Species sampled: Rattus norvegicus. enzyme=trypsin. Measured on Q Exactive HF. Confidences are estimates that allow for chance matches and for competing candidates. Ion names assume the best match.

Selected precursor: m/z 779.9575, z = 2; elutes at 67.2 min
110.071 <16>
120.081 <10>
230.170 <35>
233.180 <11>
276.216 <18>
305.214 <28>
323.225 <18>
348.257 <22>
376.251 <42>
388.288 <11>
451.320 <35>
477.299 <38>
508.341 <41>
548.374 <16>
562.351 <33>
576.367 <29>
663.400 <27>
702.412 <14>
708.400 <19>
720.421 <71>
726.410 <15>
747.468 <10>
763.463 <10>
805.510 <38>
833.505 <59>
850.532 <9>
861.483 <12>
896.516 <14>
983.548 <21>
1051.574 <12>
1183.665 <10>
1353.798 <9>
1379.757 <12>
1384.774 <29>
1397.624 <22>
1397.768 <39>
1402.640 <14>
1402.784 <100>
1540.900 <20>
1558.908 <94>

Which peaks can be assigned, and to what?
451.320 (y(1)), 508.341 (y(2)), 726.410 (y(3)), 896.516 (y(5)), 983.548 (y(6)), 1183.665 (y(8)), 376.251 (b(1)), 477.299 (b(2)), 576.367 (b(3)), 663.400 (b(4)), 720.421 (b(5)), 833.505 (b(6)), 1051.574 (b(7)), 708.400 (y(3)-H2O), 702.412 (b(5)-H2O), 348.257 (a(1)), 548.374 (a(3)), 805.510 (a(6)), 1558.908 (parent), 305.214 (whole tag)

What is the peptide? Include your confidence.
  [+304.2071]-ATVSGLW[+31.9898]GK[+304.2071] (confidence 90%)

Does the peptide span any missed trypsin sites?
No missed cleavages.

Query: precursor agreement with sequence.
m/z (calc) = 779.9579; error = -0.5 ppm.